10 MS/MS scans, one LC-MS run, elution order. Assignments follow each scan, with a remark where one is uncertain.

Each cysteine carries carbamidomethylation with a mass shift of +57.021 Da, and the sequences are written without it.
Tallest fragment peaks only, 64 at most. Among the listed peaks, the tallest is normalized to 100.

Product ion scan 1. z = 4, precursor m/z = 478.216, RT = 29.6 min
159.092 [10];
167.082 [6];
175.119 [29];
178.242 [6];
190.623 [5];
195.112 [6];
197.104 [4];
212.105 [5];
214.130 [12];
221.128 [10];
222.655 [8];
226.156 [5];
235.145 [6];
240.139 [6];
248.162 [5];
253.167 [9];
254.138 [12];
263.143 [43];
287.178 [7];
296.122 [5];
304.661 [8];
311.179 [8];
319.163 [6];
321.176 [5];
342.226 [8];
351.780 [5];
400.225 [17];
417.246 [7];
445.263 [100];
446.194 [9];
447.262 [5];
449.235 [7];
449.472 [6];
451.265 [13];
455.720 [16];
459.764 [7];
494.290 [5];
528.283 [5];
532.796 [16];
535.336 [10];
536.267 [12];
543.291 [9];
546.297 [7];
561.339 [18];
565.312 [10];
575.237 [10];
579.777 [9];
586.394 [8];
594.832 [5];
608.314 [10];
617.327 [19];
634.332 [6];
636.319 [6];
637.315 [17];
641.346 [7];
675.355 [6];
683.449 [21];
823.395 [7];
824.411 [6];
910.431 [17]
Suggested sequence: RTES[+79.9663]PTTFSWTSHHR
Certainty: likely
Next best: RTESPT[+79.9663]TFSWTSHHR (long shot); RT[+79.9663]ESPTTFSWTSHHR (long shot)
The site of the modification is ambiguous.
Precursor neutral mass: 1908.835 Da
Identified fragments (best match): 159.092 immonium W, 175.119 y1, 319.163 y5^2, 449.235 y3, 455.720 y7^2, 536.267 y4, 579.777 y9^2, 637.315 y5, 823.395 y6, 910.431 y7

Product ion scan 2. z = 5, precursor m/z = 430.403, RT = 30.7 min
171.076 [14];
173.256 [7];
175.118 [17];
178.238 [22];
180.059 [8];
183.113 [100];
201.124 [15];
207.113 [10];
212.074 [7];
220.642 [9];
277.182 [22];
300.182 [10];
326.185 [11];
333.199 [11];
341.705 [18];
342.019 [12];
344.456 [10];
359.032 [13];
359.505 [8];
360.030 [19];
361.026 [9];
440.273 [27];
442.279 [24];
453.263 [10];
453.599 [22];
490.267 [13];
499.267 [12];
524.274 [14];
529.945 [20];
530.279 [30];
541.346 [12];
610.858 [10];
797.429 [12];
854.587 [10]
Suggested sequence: EVSM[+15.9949]DDHKLS[+79.9663]LDELHRK
Certainty: likely
Next best: EVS[+79.9663]M[+15.9949]DDHKLSLDELHRK (long shot)
The site of the modification is ambiguous.
Precursor neutral mass: 2146.979 Da
Identified fragments (best match): 201.124 a2, 220.642 y3^2, 277.182 y4^2, 341.705 y5^2, 440.273 y3, 490.267 y8-H3PO4^2, 610.858 y10-H3PO4^2, 797.429 y6

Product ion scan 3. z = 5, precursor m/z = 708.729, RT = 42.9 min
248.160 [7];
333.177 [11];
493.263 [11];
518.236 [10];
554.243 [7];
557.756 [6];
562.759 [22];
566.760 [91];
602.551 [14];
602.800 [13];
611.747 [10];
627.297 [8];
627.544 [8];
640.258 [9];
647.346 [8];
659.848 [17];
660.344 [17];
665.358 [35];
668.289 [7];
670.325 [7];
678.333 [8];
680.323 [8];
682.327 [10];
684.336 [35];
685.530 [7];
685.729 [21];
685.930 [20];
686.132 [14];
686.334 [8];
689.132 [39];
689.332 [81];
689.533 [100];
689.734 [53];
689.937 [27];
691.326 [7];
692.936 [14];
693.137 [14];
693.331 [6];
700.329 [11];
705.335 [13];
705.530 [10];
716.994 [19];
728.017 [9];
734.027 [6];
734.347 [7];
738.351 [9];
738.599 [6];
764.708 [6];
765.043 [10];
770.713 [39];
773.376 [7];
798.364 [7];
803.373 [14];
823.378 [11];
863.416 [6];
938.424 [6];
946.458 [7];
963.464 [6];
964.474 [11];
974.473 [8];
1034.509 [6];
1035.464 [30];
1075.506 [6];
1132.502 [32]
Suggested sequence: RERPGS[+79.9663]TGEGDLVSLRENDMKPPDNTDSASTK
Certainty: likely
Next best: RERPGST[+79.9663]GEGDLVSLRENDMKPPDNTDSASTK (long shot)
The site of the modification is ambiguous.
Precursor neutral mass: 3538.609 Da
Identified fragments (best match): 248.160 y2, 333.177 b6-H3PO4^2, 493.263 y5, 518.236 y10^2, 557.756 y11-H2O^2, 562.759 b11-H3PO4^2, 566.760 y11^2, 611.747 b11^2, 640.258 int(PPDNTD), 668.289 b12^2, 689.132 parent-H3PO4^5, 689.332 parent-H3PO4^5+i, 689.533 parent-H3PO4^5+2i, 689.734 parent-H3PO4^5+3i, 691.326 y7-H2O, 716.994 b19^3, 773.376 y21^3, 803.373 b21^3, 823.378 y8, 1035.464 y10, 1132.502 y11

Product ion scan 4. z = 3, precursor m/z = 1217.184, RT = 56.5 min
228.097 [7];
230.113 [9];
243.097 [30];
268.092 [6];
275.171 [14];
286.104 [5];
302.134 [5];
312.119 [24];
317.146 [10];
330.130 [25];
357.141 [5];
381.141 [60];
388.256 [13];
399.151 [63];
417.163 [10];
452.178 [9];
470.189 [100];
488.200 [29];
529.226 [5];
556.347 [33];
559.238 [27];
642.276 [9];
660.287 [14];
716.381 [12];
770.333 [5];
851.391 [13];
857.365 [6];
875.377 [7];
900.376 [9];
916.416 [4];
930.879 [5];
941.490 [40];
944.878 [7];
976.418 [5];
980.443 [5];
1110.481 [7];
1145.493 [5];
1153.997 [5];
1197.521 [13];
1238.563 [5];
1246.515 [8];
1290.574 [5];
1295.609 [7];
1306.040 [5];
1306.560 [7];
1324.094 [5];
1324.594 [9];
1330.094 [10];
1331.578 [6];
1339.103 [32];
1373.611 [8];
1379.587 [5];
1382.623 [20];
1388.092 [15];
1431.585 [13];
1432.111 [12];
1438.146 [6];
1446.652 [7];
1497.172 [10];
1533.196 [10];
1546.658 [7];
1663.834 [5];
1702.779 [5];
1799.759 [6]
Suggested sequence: AESSAATQS[+79.9663]PSVSSSSSGAEPSALGGGGGS[+79.9663]PGACPALGAK
Certainty: long shot
Next best: AESSAAT[+79.9663]QSPSVSSSSSGAEPSALGGGGGS[+79.9663]PGACPALGAK (long shot); AESS[+79.9663]AATQSPSVSSSSSGAEPSALGGGGGS[+79.9663]PGACPALGAK (long shot)
The site of the modification is ambiguous.
Precursor neutral mass: 3648.530 Da
Identified fragments (best match): 275.171 y3, 357.141 b4-H2O, 388.256 y4, 556.347 y6, 716.381 y7, 941.490 y10, 1295.609 y16-H3PO4, 1663.834 y20-H3PO4

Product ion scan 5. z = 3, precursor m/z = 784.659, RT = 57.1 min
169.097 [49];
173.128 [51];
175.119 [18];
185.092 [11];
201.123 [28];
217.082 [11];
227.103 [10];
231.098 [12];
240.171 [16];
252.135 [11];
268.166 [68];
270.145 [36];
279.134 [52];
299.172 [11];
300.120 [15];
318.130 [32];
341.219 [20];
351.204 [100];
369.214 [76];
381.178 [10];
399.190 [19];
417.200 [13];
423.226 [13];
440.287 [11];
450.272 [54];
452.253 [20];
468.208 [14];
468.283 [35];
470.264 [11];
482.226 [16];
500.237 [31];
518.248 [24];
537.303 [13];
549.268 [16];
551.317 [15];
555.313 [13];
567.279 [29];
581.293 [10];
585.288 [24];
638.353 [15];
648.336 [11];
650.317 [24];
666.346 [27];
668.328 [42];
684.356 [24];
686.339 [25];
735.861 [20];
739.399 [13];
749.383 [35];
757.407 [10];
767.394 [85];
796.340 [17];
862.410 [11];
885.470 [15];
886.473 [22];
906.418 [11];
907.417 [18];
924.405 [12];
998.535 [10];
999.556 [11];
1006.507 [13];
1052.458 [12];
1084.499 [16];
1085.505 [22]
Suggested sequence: SLSSGFS[+79.9663]PEEAQQQDEEFEK
Certainty: likely
Next best: SLS[+79.9663]SGFSPEEAQQQDEEFEK (long shot); S[+79.9663]LSSGFSPEEAQQQDEEFEK (long shot)
The site of the modification is ambiguous.
Precursor neutral mass: 2350.955 Da
Identified fragments (best match): 173.128 a2, 201.123 b2, 270.145 b3-H2O, 423.226 y3, 796.340 y6, 924.405 y7, 1052.458 y8

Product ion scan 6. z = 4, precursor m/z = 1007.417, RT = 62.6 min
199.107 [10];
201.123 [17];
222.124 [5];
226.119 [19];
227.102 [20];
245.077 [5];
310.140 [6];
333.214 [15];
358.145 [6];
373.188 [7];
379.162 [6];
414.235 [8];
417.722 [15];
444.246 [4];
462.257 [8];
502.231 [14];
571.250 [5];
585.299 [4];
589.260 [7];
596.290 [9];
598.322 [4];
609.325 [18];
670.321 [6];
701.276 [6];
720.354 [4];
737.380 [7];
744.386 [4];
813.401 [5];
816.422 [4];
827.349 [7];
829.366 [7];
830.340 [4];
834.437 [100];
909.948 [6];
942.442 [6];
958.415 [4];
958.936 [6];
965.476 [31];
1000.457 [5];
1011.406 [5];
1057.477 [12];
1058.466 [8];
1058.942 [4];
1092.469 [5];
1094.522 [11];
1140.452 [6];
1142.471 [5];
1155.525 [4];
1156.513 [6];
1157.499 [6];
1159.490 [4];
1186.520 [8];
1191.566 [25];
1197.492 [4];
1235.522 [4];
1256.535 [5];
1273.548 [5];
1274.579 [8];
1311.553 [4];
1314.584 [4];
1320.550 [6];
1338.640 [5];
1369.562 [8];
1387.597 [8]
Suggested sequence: DLKGPSSQEDESGGLEDS[+79.9663]PDRGACST[+79.9663]PEMPQFESVK
Certainty: likely
Next best: DLKGPSSQEDESGGLEDS[+79.9663]PDRGACS[+79.9663]TPEMPQFESVK (long shot)
The site of the modification is ambiguous.
Precursor neutral mass: 4025.639 Da
Identified fragments (best match): 199.107 b4-NH3^2, 201.123 a2, 226.119 int(PQ), 227.102 int(PE), 245.077 int(ED), 333.214 y3, 358.145 int(PEM), 373.188 int(PQF), 414.235 b4, 417.722 y7^2, 444.246 y4-H2O, 462.257 y4, 502.231 int(PQFE), 589.260 int(PQFES), 596.290 y10^2, 598.322 b6, 609.325 y5, 720.354 y6-NH3, 737.380 y6, 813.401 b8, 816.422 y7-H2O, 834.437 y7, 942.442 b9, 965.476 y8, 1057.477 b10, 1094.522 y9, 1140.452 b21^2, 1155.525 b23-H3PO4^2, 1186.520 b11, 1191.566 y10, 1235.522 b24-H3PO4^2, 1256.535 b12-NH3, 1273.548 b12, 1387.597 b14

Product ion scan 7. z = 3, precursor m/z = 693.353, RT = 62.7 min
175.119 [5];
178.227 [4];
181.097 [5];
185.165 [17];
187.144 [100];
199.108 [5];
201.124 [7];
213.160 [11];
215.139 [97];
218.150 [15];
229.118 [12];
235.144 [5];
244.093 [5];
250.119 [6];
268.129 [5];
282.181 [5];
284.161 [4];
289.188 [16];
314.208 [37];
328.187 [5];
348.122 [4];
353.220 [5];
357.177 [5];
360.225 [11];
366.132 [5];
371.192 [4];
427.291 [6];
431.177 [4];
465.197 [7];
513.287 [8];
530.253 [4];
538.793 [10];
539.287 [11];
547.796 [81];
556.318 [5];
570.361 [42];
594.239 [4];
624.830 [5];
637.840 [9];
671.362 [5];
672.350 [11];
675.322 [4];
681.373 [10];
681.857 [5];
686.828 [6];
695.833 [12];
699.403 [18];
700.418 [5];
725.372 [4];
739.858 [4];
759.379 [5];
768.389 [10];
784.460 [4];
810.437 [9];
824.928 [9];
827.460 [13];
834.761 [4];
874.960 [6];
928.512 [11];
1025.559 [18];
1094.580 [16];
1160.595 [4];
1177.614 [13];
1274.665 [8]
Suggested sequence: TLVLSSSPTS[+79.9663]PTQEPLAAAK
Certainty: near certain
Theoretical neutral mass: 2077.0344 Da | Precursor neutral mass: 2077.037 Da
Identified fragments: 181.097 int(PT-H2O), 185.165 int(LV-CO), 187.144 a2, 199.108 int(PT), 201.124 y2-NH3, 213.160 int(LV), 215.139 b2, 218.150 y2, 282.181 int(PLA), 289.188 y3, 314.208 b3, 353.220 int(PLAA), 360.225 y4, 427.291 b4, 513.287 y10^2, 547.796 y11-H3PO4^2, 570.361 y6, 686.828 y13-H2O^2, 695.833 y13^2, 699.403 y7, 810.437 y8-NH3, 827.460 y8, 928.512 y9, 1025.559 y10, 1094.580 y11-H3PO4

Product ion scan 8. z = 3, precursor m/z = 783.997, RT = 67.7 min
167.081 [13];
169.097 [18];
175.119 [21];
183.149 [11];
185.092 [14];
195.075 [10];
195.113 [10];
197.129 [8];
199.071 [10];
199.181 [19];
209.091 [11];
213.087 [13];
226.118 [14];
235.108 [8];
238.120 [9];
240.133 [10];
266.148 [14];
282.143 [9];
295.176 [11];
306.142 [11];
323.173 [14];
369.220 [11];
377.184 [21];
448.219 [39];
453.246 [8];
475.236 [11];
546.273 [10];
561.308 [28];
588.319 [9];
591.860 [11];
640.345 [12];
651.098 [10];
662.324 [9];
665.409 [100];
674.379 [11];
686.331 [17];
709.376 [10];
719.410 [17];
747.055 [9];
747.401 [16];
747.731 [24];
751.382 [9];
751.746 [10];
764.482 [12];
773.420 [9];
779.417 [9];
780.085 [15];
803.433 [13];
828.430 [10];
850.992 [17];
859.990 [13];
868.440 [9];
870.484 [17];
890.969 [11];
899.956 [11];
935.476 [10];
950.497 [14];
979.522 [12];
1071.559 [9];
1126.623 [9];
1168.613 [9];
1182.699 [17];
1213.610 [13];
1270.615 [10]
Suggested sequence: FSIGS[+79.9663]DEDDS[+79.9663]PGLPVKAPCAK
Certainty: likely
Next best: FS[+79.9663]IGSDEDDS[+79.9663]PGLPVKAPCAK (long shot)
The site of the modification is ambiguous.
Precursor neutral mass: 2348.969 Da
Identified fragments (best match): 235.108 b2, 238.120 y4^2, 475.236 y4, 546.273 y5, 674.379 y6, 773.420 y7, 870.484 y8

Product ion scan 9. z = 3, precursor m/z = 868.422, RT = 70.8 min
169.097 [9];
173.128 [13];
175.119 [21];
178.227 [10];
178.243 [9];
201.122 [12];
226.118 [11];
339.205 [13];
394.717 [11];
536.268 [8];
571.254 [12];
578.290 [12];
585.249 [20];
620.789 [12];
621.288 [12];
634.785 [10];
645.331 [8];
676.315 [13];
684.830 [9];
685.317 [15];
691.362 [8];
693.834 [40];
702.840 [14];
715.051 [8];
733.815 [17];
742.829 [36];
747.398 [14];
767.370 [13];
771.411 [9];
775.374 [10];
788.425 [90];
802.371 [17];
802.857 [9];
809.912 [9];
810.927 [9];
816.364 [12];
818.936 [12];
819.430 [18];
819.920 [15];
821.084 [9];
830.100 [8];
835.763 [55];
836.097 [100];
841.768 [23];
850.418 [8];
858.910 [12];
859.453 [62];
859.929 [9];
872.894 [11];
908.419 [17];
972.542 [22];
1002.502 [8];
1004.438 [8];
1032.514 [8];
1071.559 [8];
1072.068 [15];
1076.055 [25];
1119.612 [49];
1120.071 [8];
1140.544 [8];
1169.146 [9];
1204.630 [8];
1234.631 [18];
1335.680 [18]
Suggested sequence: T[+79.9663]TETRRSQEVTDFLAPLQTSSR
Certainty: toss-up
Next best: TT[+79.9663]ETRRSQEVTDFLAPLQTSSR (long shot); TTETRRS[+79.9663]QEVTDFLAPLQTSSR (long shot); TTET[+79.9663]RRSQEVTDFLAPLQTSSR (long shot)
The site of the modification is ambiguous.
Precursor neutral mass: 2602.244 Da
Identified fragments (best match): 169.097 int(AP), 173.128 int(VT-CO), 175.119 y1, 201.122 int(VT), 339.205 int(PLQ), 394.717 y7^2, 536.268 b9-H3PO4^2, 578.290 y5, 585.249 b9^2, 634.785 b10^2, 676.315 b11-H2O^2, 685.317 b11^2, 691.362 y6, 693.834 b12-H3PO4^2, 733.815 b12-H2O^2, 742.829 b12^2, 767.370 b13-H3PO4^2, 771.411 y7-NH3, 788.425 y7, 816.364 b13^2, 835.763 parent-H3PO4^3, 836.097 parent-H3PO4^3+i, 859.453 y8, 872.894 b14^2, 908.419 b15^2, 972.542 y9, 1119.612 y10, 1234.631 y11, 1335.680 y12

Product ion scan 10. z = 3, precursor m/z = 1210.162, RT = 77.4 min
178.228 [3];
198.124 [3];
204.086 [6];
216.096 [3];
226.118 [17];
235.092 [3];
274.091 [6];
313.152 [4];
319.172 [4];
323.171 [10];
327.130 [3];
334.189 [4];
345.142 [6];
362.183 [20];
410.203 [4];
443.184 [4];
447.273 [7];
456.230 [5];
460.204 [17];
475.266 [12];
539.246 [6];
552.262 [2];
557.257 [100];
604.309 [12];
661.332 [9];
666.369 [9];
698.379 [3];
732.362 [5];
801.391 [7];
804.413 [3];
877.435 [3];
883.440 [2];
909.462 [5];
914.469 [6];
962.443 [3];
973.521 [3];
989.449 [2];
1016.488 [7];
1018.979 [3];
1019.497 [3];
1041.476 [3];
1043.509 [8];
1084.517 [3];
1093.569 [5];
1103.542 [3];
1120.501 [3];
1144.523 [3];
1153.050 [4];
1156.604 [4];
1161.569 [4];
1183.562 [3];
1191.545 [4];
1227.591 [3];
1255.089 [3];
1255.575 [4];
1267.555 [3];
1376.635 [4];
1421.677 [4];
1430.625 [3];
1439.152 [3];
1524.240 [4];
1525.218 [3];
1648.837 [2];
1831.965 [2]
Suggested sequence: [-17.0265]-QLHIEGAS[+79.9663]LELSDDDTESKTS[+79.9663]DVNDTQPPQSE
Certainty: long shot
Next best: [-17.0265]-QLHIEGAS[+79.9663]LELSDDDTESKTSDVNDT[+79.9663]QPPQSE (long shot); [-17.0265]-QLHIEGAS[+79.9663]LELSDDDTES[+79.9663]KTSDVNDTQPPQSE (long shot); [-17.0265]-QLHIEGAS[+79.9663]LELS[+79.9663]DDDTESKTSDVNDTQPPQSE (long shot)
The site of the modification is ambiguous.
Precursor neutral mass: 3627.464 Da
Identified fragments (best match): 198.124 int(QP-CO), 216.096 int(QS), 226.118 int(QP), 235.092 y2, 313.152 int(PQS), 323.171 int(QPP), 334.189 a3, 345.142 y3-H2O, 362.183 b3, 410.203 int(PPQS), 447.273 a4, 460.204 y4, 475.266 b4, 539.246 y5-H2O, 557.257 y5, 604.309 b5, 661.332 b6, 732.362 b7, 801.391 b8-H3PO4, 914.469 b9-H3PO4, 1043.509 b10-H3PO4, 1156.604 b11-H3PO4

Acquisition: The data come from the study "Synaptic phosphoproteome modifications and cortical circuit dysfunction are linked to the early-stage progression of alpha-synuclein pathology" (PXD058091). organism=Mus musculus. Sample details: strain: C57; material: sensorimotor cortex homogenate; treatment: alpha-synuclein preformed fibrils; time: 3 months post-injection; extract: phosphopeptide enrichment (PolyMAC). Protease used: trypsin. Instrument: Orbitrap Fusion Lumos, HCD.